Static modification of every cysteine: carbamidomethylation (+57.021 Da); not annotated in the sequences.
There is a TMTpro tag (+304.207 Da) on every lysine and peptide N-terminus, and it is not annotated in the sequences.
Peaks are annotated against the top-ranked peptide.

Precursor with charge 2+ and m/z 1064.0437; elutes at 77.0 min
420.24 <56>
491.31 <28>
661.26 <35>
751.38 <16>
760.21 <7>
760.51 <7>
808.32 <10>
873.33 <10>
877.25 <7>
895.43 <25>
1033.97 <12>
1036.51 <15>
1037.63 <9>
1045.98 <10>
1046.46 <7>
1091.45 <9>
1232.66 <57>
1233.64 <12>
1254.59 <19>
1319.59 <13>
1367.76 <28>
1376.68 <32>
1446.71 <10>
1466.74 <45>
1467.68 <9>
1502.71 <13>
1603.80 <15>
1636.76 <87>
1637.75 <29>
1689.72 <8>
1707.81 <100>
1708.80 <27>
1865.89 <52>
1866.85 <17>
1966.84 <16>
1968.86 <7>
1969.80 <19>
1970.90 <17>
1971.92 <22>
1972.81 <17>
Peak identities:
- y5, 661.26
- y6, 760.21
- y7, 873.33
- y8, 1036.51
- y10, 1232.66
- y11, 1319.59
- y12, 1376.68
- y14, 1636.76
- y15, 1707.81
- b1, 420.24
- b2, 491.31
- b4, 751.38
- b5, 808.32
- b6, 895.43
- b8, 1091.45
- b9, 1254.59
- b10, 1367.76
- b11, 1466.74
- b12, 1603.80
- b14, 1865.89
- y15-H2O, 1689.72
- b6-H2O, 877.25
- y8 isotope, 1037.63
- y10 isotope, 1233.64
- b11 isotope, 1467.68
- y14 isotope, 1637.75
- y15 isotope, 1708.80
- b14 isotope, 1866.85
Best match: DAPYGSPVYLVHFDSR
Match confidence: 99%
Next best: none close
Mass error: -1.4 ppm | Bonds covered: 11 of 15 | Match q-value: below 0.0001 | From protein: TerD domain-containing protein (KY5_5934c, A0A291QH69) | Position in protein: 39-54 | Residues whose order the peaks leave open: P3-Y4, P7-V8, F13-D14, S15-R16

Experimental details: Sample source (organism): Streptomyces formicae. Sample details: material: whole-cell biomass; medium: SFM agar; time: 5 days growth. Digest: trypsin. Note that the data were acquired on Orbitrap Eclipse with CID fragmentation. Fragments were measured at unit resolution, so match them within 0.5 m/z.